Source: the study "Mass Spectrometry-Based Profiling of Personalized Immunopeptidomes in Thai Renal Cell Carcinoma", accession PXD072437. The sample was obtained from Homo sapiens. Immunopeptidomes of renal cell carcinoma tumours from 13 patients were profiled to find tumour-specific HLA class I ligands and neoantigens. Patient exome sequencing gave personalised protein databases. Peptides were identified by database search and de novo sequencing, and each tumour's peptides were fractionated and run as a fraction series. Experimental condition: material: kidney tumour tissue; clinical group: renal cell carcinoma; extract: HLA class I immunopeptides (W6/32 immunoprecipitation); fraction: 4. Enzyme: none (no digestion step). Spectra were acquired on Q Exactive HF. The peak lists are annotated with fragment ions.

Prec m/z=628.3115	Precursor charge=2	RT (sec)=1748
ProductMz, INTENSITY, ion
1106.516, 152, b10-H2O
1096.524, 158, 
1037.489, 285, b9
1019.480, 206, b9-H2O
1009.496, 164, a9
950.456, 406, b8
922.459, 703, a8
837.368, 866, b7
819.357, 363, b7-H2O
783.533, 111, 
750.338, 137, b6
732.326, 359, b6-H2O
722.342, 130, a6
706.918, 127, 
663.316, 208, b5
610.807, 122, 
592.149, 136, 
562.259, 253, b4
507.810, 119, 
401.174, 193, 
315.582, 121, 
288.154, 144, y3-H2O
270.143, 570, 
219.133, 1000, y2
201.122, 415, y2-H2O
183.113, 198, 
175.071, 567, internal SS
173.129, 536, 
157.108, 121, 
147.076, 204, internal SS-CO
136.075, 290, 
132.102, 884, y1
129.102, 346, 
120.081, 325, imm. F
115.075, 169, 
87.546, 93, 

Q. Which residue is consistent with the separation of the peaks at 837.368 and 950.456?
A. The gap is 113.088, which matches leucine or isoleucine (L/I), residue mass 113.084.

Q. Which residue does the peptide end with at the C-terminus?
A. Leucine or isoleucine (L/I).

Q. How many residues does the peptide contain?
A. A total of 11 residues.

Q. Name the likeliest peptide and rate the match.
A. REEFTSSLSSL - 99%

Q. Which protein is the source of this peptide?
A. Ski oncogene (SKI, P12755), residues 489 to 499.